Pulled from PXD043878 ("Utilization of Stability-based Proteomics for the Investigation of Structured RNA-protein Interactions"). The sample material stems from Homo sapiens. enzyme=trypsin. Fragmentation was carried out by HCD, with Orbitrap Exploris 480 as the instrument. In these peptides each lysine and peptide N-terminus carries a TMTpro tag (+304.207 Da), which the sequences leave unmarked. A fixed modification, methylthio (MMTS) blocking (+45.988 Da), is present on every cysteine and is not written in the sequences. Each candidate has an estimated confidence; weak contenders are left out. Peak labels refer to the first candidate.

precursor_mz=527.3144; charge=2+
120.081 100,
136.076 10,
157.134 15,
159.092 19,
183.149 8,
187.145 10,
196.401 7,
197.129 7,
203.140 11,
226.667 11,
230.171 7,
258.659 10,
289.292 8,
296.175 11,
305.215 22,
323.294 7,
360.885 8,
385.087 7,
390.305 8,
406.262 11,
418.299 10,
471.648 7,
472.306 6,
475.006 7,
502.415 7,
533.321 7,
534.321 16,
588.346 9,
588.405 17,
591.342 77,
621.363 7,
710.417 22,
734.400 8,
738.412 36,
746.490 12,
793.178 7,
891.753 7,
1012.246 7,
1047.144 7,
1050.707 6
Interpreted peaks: 203.140 [y2] | 406.262 [b1] | 534.321 [b2] | 591.342 [b3] | 738.412 [b4] | 710.417 [a4] | 120.081 [Imm-F] | 305.215 [tag ion]
Best match: TQGFLAL
Estimated confidence: fairly high
Modifications: only the fixed ones; Molecular formula: C43[13C]7H81N9[15N]2O13; Theoretical neutral mass: 1052.6191 Da; Intensity explained: 51%; Cleavages seen: 5 of 6; Organism: Homo sapiens; Measured neutral mass: 1052.614 Da; Order not shown by the fragments: A6-L7